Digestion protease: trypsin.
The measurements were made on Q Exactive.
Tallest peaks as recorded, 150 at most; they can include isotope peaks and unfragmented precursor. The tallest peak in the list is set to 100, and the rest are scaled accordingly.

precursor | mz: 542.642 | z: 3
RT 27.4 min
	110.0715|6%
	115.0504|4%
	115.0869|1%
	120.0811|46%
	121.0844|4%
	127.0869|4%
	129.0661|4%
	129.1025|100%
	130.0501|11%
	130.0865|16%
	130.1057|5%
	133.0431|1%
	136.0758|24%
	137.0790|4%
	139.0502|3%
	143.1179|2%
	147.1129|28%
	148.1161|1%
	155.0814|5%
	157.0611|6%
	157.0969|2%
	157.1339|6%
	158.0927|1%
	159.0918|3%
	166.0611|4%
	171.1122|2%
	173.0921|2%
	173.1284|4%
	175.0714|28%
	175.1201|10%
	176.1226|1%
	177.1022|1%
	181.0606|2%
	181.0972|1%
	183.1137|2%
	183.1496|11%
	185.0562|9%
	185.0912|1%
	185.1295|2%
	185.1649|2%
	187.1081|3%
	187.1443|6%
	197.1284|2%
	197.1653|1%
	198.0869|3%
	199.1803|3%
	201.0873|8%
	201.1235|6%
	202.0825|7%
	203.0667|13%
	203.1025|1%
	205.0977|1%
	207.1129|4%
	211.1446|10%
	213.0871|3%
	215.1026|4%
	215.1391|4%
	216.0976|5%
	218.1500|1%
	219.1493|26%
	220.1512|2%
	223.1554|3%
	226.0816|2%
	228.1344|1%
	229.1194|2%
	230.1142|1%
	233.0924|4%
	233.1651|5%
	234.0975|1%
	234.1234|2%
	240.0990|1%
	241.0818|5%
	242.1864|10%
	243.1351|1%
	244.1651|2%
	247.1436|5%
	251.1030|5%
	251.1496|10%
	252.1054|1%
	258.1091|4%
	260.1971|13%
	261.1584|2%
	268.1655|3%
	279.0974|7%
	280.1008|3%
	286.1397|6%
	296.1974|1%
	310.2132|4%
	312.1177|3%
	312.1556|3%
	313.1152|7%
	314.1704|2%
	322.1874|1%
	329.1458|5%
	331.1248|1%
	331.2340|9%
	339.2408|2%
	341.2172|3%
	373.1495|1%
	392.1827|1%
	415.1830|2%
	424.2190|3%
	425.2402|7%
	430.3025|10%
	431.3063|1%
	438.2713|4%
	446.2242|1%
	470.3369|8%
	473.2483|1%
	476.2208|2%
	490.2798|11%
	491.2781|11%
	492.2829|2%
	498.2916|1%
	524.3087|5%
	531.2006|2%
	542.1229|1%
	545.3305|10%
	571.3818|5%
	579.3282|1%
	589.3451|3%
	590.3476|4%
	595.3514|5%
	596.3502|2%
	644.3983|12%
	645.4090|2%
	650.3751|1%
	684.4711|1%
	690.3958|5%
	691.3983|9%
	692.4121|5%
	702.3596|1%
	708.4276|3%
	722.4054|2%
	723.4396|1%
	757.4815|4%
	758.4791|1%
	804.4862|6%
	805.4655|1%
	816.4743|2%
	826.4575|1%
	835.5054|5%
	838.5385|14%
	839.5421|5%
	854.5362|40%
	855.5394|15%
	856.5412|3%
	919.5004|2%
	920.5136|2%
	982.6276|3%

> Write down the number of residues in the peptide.
The peptide is 15 residues long.

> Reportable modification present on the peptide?
Modifications to report: none.

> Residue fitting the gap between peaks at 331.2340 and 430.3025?
The gap amounts to 99.0685; the matching residue is valine (V) at residue mass 99.0684.

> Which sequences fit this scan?
DSQEALKPLVDVALK [0.99]

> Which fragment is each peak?
129.1025 y1-18, 854.5362 y8, 147.1129 y1, 175.0714 a2, 130.0865 y1-17, 855.5394 y8 isotope, 260.1971 y2, 203.0667 b2, 644.3983 y6, 242.1864 y2-18, 430.3025 y4, 545.3305 y5, 331.2340 y3, 185.0562 b2-18, 313.1152 b3-18, 425.2402 PLVD internal, 286.1397 DVA internal, 329.1458 QEA internal, 524.3087 PLVDV internal, 130.1057 y1-18 isotope, 310.2132 PLV internal, 757.4815 y7, 856.5412 y8 2nd isotope, 982.6276 y9, 531.2006 b5, 314.1704 EAL internal, 339.2408 LKP internal, 431.3063 y4 isotope, 331.1248 b3, 758.4791 y7 isotope, 148.1161 y1 isotope

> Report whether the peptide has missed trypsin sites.
Count: 0.

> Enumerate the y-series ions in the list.
y1, y2, y3, y4, y5, y6, y7, y8 and y9.

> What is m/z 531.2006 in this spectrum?
The peak at m/z 531.2006 comes from b5, that is, the first 5 residues (DSQEA), charge 1+.

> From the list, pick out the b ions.
b2, b3 and b5.